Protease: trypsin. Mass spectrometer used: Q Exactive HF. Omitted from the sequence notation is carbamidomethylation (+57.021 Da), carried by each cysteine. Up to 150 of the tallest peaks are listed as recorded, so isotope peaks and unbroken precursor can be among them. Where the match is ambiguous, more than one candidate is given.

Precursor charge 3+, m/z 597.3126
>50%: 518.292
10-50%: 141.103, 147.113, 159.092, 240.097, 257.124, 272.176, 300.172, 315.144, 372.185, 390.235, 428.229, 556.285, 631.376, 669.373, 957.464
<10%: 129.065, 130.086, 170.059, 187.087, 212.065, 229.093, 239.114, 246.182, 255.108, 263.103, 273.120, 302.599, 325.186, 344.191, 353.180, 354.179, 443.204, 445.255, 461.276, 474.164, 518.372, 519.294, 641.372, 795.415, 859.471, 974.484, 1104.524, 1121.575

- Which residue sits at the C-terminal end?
  The residue is lysine (K).

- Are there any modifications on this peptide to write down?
  No, none to report.

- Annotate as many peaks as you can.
  129.065 [internal GA] | 130.086 [y1-NH3] | 147.113 [y1] | 159.092 [Imm-W] | 229.093 [internal NN] | 246.182 [y2] | 257.124 [internal QQ] | 263.103 [internal FD] | 272.176 [a2] | 273.120 [internal GASG] | 300.172 [b2] | 315.144 [internal WQ] | 390.235 [y4] | 428.229 [b3] | 443.204 [internal WQQ] | 461.276 [y5] | 518.292 [y6] | 519.294 [y6 13C] | 556.285 [b4] | 631.376 [y7] | 669.373 [b5] | 859.471 [y9] | 957.464 [y10-NH3] | 974.484 [y10] | 1104.524 [y11-NH3] | 1121.575 [y11]

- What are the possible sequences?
  * IWQQIFDNNLGASGVK 99%

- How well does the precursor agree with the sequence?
  The error is 0.0 ppm relative to the theoretical m/z of 597.3126.

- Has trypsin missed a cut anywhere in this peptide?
  Zero missed sites.